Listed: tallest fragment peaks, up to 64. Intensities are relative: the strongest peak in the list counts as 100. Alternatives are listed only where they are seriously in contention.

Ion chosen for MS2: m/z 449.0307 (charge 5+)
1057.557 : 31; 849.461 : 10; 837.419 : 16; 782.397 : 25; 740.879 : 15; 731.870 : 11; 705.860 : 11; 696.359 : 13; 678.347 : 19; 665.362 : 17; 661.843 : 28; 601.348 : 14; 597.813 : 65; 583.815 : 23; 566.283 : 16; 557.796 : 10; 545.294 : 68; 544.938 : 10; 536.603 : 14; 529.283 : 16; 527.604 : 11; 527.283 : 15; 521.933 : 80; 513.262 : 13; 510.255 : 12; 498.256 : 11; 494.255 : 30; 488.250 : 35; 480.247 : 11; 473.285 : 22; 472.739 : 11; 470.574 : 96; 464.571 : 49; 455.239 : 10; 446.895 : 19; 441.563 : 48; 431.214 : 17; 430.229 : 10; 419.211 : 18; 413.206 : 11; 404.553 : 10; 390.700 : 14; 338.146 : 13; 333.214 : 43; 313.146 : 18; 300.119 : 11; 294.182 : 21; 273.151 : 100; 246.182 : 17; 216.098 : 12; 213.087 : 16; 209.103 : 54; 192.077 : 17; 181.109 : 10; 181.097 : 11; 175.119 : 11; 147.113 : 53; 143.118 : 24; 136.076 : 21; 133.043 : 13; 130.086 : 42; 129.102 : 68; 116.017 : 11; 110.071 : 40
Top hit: AHEAHREIIHQSATNPN[Deamidated]SVK with an M+1 precursor - fairly confident
Chemical formula: C94H150N32O32
Cleavages seen: 12 of 19
Residues the ladder does not order: A1-H2, A4-I8, T14-N15, P16-N17
Peak assignments:
mz,ion
110.071,imm(H)
129.102,y1-H2O
130.086,y1-NH3
147.113,y1
181.109,a2
209.103,b2
213.087,PN[Deamidated] internal
216.098,QS internal
246.182,y2
273.151,y5++
300.119,PN[Deamidated]S internal
313.146,TNP internal
333.214,y3
338.146,b3
430.229,y4-H2O
431.214,y4-NH3
441.563,b11+++
470.574,b12+++
472.739,b8++
494.255,b13+++
527.283,y5-H2O
529.283,b9++
545.294,y5
597.813,b10++
661.843,b11++
696.359,b12-H2O++
731.870,b13-H2O++
740.879,b13++
782.397,b14-H2O++
1057.557,b9

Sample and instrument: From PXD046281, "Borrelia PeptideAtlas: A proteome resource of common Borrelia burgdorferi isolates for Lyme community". The sample material stems from Borreliella burgdorferi. The sample: run type: fraction series; strain: B31-5A4; extract: total proteome, high pH reversed-phase fractionation; fraction: fraction 14.